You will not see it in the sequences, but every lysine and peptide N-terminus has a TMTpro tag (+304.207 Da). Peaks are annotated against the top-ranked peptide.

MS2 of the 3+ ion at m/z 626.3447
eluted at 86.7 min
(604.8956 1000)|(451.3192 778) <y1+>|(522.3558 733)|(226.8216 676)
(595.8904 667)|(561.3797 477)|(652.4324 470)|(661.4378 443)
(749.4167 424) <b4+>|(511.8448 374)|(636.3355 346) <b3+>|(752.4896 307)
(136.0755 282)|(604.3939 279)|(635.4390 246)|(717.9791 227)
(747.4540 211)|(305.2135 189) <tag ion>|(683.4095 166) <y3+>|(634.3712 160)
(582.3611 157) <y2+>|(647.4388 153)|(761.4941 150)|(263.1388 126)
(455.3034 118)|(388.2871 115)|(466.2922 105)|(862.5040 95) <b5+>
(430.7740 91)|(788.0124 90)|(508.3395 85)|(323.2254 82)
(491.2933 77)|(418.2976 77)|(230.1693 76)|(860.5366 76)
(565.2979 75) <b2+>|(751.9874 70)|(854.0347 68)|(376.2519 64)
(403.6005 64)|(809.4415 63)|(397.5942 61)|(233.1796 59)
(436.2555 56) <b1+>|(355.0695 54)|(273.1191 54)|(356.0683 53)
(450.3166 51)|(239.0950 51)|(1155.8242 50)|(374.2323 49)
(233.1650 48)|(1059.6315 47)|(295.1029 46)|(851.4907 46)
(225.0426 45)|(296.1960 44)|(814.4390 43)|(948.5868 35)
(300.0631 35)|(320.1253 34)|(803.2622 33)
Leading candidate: MEAIINSMTMK
Chance of being right: 99%
Modifications: only the fixed ones | Calculated monoisotopic mass: 1876.0117 Da | Mass error: +0.3 ppm | Cleavages seen: 8 of 10 | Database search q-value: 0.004 | Neutral mass: 1876.012 Da | Order not fixed by the main ion series: N6-M8

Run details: Proteolysis: trypsin. MS instrument: Orbitrap Fusion Lumos.